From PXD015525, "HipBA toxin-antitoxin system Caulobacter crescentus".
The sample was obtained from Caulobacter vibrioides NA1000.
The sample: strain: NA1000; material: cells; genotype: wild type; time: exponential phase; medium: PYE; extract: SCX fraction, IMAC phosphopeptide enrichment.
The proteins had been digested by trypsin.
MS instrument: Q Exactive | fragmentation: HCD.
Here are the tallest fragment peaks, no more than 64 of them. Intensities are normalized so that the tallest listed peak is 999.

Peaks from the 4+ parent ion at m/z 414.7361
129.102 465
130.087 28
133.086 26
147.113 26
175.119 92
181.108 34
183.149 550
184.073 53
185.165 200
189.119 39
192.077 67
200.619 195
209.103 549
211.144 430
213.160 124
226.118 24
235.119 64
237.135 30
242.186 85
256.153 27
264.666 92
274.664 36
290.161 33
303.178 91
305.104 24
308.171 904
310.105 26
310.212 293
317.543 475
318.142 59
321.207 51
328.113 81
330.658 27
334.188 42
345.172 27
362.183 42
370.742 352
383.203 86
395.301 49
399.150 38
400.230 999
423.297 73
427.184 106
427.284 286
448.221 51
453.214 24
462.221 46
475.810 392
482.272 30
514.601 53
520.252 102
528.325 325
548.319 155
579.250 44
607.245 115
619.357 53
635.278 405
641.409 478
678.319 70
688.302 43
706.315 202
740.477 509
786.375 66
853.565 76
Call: AHVPDDAPIVLKPGAR
Est. probability: 0.99
Calculated mass: 1654.9155 Da
Backbone bonds with an ion: 12 of 15
Peak assignments:
400.230: y4
308.171: b3
183.149: int(PI-CO)
209.103: b2
740.477: y7
641.409: y6
317.543: y9+++
211.144: int(PI)
635.278: b6
475.810: y9++
370.742: y7++
528.325: y5
310.212: int(PIV)
427.284: y8++
706.315: b7
185.165: int(IV-CO)
200.619: y4++
213.160: int(IV)
427.184: int(VPDD)
520.252: b5
264.666: y5++
175.119: y1
303.178: y3
383.203: y4-NH3
242.186: int(LK)
328.113: int(PDD)
853.565: y8
423.297: int(PIVL)
678.319: a7
318.142: b6++
321.207: y6++
688.302: b7-H2O
334.188: int(HVP)
399.150: int(PDDA)
181.108: a2
290.161: b3-H2O
237.135: int(HV)
256.153: y5-NH3++
226.118: int(PGA)